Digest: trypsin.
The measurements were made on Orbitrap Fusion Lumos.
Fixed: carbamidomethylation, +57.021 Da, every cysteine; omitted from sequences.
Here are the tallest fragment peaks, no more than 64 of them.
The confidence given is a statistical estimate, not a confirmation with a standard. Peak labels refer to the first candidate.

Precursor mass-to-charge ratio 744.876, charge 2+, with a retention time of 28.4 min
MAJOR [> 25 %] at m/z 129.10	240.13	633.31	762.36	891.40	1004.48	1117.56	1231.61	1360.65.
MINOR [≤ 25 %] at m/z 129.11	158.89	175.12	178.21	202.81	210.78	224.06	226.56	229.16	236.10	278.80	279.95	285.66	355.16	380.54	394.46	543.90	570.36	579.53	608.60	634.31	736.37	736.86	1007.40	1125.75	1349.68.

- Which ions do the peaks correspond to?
  175.12 = y1 | 633.31 = y5 | 762.36 = y6 | 891.40 = y7 | 1004.48 = y8 | 1117.56 = y9 | 1231.61 = y10 | 1360.65 = y11 | 240.13 = b2-H2O | 355.16 = b3-NH3 | 736.37 = prec-NH3^2+ | 736.86 = prec-NH3^2+ M+1

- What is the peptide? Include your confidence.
  - KENLLEEGQICR, 99%

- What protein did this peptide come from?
  Cyclic nucleotide-binding protein (Fjoh_3733, A5FDG9), residues 57 to 68.

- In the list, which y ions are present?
  y1, y5, y6, y7, y8, y9, y10 and y11.

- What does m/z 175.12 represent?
  The peak at m/z 175.12 comes from y1, that is, the last residue (R), charge 1+.

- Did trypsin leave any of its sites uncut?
  Missed after K1; count 1.